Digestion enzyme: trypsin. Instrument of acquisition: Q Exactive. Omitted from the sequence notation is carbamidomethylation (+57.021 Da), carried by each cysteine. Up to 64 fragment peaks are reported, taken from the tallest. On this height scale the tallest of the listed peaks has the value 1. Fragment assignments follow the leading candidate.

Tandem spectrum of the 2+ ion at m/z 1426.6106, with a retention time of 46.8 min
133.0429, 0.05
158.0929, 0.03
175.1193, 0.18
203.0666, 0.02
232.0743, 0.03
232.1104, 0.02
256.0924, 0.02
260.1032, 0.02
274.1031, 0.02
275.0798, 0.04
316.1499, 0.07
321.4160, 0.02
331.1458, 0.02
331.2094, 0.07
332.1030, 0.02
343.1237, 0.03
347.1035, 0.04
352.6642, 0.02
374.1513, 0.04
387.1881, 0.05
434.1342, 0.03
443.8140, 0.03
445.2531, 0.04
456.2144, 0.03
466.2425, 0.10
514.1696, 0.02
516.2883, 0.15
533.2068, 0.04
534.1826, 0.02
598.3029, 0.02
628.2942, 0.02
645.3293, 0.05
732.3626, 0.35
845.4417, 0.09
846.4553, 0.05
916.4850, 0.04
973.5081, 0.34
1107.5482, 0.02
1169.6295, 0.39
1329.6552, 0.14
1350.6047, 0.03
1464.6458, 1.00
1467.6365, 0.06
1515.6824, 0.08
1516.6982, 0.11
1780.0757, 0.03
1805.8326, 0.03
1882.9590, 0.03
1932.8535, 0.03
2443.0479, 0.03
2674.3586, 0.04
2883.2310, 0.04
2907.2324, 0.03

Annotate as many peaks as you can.
m/z 133.0429: imm. C(cam)
m/z 158.0929: y1-NH3+
m/z 175.1193: y1+
m/z 203.0666: int(SD)
m/z 232.0743: int(AC)
m/z 256.0924: int(SDA-H2O)
m/z 274.1031: int(SDA)
m/z 275.0798: int(NC)
m/z 316.1499: b3+
m/z 331.1458: int(ACV)
m/z 331.2094: y3+
m/z 332.1030: int(NCG)
m/z 347.1035: int(DAC)
m/z 374.1513: int(CVN)
m/z 387.1881: b4+
m/z 434.1342: int(SDAC)
m/z 445.2531: y4+
m/z 516.2883: y5+
m/z 534.1826: int(CVNC)
m/z 645.3293: y6+
m/z 732.3626: y7+
m/z 845.4417: y8+
m/z 916.4850: y9+
m/z 973.5081: y10+
m/z 1169.6295: y12+
m/z 1329.6552: y13+
m/z 1932.8535: y19+

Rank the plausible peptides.
ISDACVNCGACEGECPVGAISEANGVR (confidence 99%)

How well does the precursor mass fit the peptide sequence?
With a calculated m/z of 1426.6070, the error comes to +2.6 ppm.

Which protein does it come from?
Ferredoxin (HMPREF9195_01348, A0AA87NQ25, Treponema medium), residues 5 to 31.